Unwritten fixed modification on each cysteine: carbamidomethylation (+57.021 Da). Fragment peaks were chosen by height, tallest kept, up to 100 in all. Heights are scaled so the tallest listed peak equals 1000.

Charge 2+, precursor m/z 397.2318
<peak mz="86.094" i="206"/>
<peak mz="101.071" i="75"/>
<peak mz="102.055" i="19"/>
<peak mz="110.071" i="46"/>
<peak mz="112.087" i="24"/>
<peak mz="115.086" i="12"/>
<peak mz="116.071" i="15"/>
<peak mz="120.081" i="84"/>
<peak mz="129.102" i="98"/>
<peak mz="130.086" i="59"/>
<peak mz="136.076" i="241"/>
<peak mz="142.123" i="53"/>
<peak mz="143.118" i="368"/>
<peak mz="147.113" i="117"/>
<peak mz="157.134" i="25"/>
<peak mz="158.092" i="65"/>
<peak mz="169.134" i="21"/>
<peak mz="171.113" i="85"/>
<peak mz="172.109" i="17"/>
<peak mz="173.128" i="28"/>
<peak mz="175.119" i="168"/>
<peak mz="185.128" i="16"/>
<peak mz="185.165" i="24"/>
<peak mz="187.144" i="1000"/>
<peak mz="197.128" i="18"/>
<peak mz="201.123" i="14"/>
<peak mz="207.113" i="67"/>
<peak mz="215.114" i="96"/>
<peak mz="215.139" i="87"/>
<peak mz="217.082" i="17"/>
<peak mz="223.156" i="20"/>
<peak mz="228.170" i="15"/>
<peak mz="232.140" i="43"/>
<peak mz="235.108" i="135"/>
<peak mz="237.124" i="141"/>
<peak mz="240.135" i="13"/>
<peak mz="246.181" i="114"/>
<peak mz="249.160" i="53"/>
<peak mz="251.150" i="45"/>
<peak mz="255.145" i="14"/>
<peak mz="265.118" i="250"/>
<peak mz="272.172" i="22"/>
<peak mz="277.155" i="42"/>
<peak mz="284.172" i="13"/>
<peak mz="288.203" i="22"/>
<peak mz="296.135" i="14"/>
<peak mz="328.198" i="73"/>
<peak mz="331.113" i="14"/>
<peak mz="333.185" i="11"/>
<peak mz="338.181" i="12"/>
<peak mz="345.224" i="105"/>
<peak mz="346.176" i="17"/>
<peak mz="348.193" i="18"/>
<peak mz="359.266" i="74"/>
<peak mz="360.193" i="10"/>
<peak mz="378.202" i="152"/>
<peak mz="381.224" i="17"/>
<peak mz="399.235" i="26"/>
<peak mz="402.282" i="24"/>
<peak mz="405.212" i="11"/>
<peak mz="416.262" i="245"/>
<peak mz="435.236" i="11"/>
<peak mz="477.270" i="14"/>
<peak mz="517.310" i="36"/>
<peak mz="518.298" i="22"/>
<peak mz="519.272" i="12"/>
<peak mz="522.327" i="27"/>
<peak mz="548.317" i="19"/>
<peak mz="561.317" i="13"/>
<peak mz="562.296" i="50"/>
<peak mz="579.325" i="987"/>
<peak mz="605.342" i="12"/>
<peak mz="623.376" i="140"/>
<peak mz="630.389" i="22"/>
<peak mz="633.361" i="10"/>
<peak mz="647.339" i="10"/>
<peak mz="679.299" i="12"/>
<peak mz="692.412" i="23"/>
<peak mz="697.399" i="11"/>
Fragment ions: 112.087 [Imm-R-NH3]; 136.076 [Imm-Y]; 143.118 [int. IG-CO]; 157.134 [int. AI-CO]; 158.092 [y1-NH3]; 171.113 [int. IG]; 175.119 [y1]; 185.128 [int. AI]; 187.144 [a2]; 197.128 [b2-H2O]; 207.113 [int. YA-CO]; 215.114 [y2-NH3]; 215.139 [b2]; 232.140 [y2]; 235.108 [int. YA]; 249.160 [int. IY-CO]; 277.155 [int. IY]; 328.198 [y3-NH3]; 345.224 [y3]; 348.193 [int. IYA]; 360.193 [b3-H2O]; 378.202 [b3]; 399.235 [y4-NH3]; 405.212 [int. YAIG]; 416.262 [y4]; 562.296 [y5-NH3]; 579.325 [y5]; 692.412 [y6]
Ranking:
- TIYAIGR 0.99
Mods: none; Chemical formula: C36H60N10O10; Calculated monoisotopic mass: 792.4494 Da; Mass error: -0.4 ppm; Intensity explained: 67%; Bond coverage: 6 of 6

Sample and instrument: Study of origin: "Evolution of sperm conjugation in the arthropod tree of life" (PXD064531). Protein digestion was performed with trypsin. Note that the instrument was Orbitrap Fusion Lumos.